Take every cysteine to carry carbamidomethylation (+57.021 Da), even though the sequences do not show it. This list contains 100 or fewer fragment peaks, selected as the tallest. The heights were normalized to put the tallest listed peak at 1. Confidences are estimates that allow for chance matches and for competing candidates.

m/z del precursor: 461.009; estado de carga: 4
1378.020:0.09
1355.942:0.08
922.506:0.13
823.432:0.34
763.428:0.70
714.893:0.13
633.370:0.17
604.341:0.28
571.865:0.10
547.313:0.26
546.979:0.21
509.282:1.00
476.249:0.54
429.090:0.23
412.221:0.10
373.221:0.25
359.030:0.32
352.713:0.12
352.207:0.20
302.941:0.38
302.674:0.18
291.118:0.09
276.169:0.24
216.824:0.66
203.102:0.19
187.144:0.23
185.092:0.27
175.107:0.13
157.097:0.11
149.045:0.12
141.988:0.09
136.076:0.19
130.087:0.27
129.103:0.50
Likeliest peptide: TTLPERPLTEVKAETR
Confidence in the match: 90%
Cleavages seen: 7 of 15; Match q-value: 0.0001; Protein match: Serine/threonine-protein phosphatase 1 regulatory subunit 10 (PPP1R10, Q96QC0); Residues: 168-183; Observed mass: 1840.007 Da; Residues whose order the peaks leave open: E5-E10, A13-E14, T15-R16
Fragment assignments: a2 (175.11); b2-H2O (185.09); b2 (203.10); y2 (276.17); y5++ (302.67); y6++ (352.21); y4 (476.25); y13+++ (509.28); y14+++ (546.98); y14+++ isotope (547.31); y5 (604.34); y12++ (714.89); y13++ (763.43)

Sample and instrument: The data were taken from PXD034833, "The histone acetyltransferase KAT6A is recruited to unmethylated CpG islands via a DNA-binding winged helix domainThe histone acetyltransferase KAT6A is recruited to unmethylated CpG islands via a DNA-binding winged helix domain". The sample comes from Homo sapiens. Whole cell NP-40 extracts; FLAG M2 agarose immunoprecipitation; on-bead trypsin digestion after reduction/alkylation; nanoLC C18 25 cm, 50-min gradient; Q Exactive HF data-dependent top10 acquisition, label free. Sample conditions: strain: HEK293; material: cells; extract: FLAG immunoprecipitation. Digestion enzyme: trypsin. Tandem mass spectra were obtained on Q Exactive HF by means of HCD fragmentation.